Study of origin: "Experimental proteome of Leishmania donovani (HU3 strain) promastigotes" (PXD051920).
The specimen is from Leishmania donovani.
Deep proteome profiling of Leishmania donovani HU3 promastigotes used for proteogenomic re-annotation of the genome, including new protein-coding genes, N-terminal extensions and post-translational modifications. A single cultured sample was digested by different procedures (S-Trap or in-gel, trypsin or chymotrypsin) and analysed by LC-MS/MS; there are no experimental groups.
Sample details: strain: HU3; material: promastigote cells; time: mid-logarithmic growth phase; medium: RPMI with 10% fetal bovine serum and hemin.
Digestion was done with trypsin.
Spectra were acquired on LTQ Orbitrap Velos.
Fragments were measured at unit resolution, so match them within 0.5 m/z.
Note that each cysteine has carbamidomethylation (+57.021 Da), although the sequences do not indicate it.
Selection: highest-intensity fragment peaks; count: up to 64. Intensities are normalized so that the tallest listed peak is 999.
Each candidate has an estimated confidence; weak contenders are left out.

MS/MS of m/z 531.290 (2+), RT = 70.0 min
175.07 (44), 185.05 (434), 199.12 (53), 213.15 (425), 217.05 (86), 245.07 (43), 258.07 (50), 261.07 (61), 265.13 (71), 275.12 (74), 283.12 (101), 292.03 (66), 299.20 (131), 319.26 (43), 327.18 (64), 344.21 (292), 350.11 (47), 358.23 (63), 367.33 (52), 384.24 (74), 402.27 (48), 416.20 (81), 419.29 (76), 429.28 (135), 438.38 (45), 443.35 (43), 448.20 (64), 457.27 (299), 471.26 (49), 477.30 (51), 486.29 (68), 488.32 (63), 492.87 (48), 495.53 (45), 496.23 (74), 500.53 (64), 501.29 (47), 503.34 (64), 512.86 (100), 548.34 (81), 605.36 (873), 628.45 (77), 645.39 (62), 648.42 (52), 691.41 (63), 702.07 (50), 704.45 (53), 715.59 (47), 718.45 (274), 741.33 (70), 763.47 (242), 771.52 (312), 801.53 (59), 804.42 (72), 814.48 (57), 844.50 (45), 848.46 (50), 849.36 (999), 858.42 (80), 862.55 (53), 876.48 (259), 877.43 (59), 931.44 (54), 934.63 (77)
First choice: IVMLGESGAGK
Match confidence: almost certain, 99%
Competing matches: none
Mods: none; Elemental formula: C45H80N12O15S; Calculated monoisotopic mass: 1060.5587 Da; Share of listed intensity explained: 56%; Bonds covered: 7 of 10; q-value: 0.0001; Order not fixed by the main ion series: I1-V2, S7-G8, G10-K11
Peak labels:
175.07 44 unknown
185.05 434 a2
199.12 53 unknown
213.15 425 b2
217.05 86 unknown
245.07 43 unknown
258.07 50 unknown
261.07 61 unknown
265.13 71 unknown
275.12 74 y3
283.12 101 unknown
292.03 66 unknown
299.20 131 unknown
319.26 43 unknown
327.18 64 unknown
344.21 292 b3
350.11 47 unknown
358.23 63 unknown
367.33 52 unknown
384.24 74 unknown
402.27 48 y5-17
416.20 81 y9-18^2
419.29 76 y5
429.28 135 a4
438.38 45 unknown
443.35 43 unknown
448.20 64 unknown
457.27 299 b4
471.26 49 unknown
477.30 51 unknown
486.29 68 a5
488.32 63 unknown
492.87 48 unknown
495.53 45 unknown
496.23 74 b5-18
500.53 64 unknown
501.29 47 unknown
503.34 64 unknown
512.86 100 unknown
548.34 81 y6
605.36 873 y7
628.45 77 unknown
645.39 62 unknown
648.42 52 unknown
691.41 63 unknown
702.07 50 unknown
704.45 53 unknown
715.59 47 unknown
718.45 274 y8
741.33 70 unknown
763.47 242 unknown
771.52 312 unknown
801.53 59 unknown
804.42 72 unknown
814.48 57 unknown
844.50 45 unknown
848.46 50 unknown
849.36 999 y9
858.42 80 b9
862.55 53 unknown
876.48 259 unknown
877.43 59 unknown
931.44 54 y10-17
934.63 77 unknown